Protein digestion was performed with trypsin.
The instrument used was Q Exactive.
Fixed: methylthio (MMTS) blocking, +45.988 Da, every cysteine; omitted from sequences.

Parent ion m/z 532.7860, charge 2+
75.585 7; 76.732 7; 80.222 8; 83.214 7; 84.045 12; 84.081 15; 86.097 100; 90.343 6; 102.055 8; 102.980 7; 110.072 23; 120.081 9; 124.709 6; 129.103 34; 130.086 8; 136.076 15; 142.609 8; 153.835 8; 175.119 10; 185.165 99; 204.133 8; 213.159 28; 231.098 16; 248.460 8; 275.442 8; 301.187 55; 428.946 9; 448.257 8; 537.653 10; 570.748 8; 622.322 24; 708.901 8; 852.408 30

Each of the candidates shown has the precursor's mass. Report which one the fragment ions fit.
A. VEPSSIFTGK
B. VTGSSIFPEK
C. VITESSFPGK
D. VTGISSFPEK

Chosen: C (VITESSFPGK).

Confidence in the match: 99%
Labelled peaks:
84.05: imm(E-18)
84.08: imm(K-17)
86.10: imm(L/I)
102.06: imm(E)
120.08: imm(F)
129.10: y1-18
130.09: y1-17
185.17: a2
204.13: y2
213.16: b2
231.10: int. TE
301.19: y3
448.26: y4
622.32: y6
852.41: y8